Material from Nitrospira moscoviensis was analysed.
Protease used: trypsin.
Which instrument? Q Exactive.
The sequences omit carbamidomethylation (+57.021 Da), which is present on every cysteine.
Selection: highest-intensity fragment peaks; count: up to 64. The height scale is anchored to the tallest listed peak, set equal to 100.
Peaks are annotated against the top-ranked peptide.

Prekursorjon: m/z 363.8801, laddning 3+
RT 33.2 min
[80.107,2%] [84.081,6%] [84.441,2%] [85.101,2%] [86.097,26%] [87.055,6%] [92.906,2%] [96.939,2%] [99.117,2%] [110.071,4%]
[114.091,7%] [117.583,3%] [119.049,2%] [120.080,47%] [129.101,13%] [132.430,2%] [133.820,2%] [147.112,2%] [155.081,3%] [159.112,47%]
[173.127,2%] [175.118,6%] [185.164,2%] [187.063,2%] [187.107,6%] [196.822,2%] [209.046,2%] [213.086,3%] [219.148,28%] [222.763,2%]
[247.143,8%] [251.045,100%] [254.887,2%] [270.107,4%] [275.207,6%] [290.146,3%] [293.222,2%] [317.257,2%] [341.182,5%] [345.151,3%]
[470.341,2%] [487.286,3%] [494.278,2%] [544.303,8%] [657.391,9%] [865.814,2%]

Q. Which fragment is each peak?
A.
120.08,imm. F
159.11,a2
86.10,imm. L/I
129.10,y1-18
657.39,y6
544.30,y5
84.08,imm. K-17
275.21,y2
187.11,b2
341.18,int. PDK
270.11,int. GPD
487.29,y4
147.11,y1

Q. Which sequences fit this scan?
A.
  SVFVIGPDKK (99%)

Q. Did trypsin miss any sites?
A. Number missed: 1, directly after K9.